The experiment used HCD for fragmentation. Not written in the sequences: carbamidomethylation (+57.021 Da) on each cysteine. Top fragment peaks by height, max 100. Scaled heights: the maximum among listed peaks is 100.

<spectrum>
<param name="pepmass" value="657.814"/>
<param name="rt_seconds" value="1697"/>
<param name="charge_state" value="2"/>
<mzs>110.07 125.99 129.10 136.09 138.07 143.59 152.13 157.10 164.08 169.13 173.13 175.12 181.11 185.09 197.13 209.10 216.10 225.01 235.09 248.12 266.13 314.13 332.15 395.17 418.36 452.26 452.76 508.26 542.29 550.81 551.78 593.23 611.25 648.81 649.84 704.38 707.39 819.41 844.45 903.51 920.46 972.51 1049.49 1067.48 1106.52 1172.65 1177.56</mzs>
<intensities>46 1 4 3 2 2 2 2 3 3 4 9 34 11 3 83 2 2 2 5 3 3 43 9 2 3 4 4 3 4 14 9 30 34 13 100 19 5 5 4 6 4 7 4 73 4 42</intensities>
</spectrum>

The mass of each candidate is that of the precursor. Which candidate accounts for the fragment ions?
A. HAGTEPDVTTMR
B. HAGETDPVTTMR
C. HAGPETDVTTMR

HAGETDPVTTMR, choice B. Series b and y, matched ions: 8 for A, 11 for B and 7 for C.

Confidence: near certain, 99%
Fragment matches:
110.07 immonium H
169.13 internal PV-CO
175.12 y1
181.11 a2
197.13 internal PV
209.10 b2
248.12 b3-H2O
266.13 b3
314.13 internal TDP
395.17 b4
508.26 y4
593.23 b6-H2O
611.25 b6
648.81 precursor-H2O 2+
704.38 y6
819.41 y7
920.46 y8
1106.52 y10
1177.56 y11